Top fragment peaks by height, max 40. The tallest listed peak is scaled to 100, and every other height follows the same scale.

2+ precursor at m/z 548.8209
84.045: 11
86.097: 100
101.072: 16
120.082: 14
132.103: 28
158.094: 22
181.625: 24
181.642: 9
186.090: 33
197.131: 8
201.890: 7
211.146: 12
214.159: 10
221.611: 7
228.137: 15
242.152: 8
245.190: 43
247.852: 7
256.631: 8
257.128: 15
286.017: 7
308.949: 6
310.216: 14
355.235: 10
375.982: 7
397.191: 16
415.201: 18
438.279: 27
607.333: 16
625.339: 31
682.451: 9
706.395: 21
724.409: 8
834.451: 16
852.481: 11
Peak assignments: 132.103 y1, 245.190 y2, 186.090 b2, 257.128 b3, 415.201 b5, 625.339 b7, 724.409 b8, 397.191 b5-H2O, 607.333 b7-H2O, 706.395 b8-H2O, 158.094 a2, 211.146 internal PL, 214.159 internal QI-CO, 228.137 internal VQ, 242.152 internal QI, 310.216 internal PLV, 438.279 internal PLVQ, 84.045 Q-NH3 immonium, 86.097 L/I immonium, 101.072 Q immonium
Proposed peptide: NAAGTPLVQIL (99%)
Precursor error: -1.4 ppm; Bonds covered: 7 of 10; Termini: one end was not made by the enzyme

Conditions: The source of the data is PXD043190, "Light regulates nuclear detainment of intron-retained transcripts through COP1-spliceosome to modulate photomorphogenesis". Source species: Arabidopsis thaliana. Sample details: genotype: DCS1 overexpression (YFP tag); treatment: immunoprecipitation bait DCS1 (YFP tag). The proteins were cleaved with trypsin. The mass spectrometer used was Orbitrap Fusion, with HCD as the fragmentation method.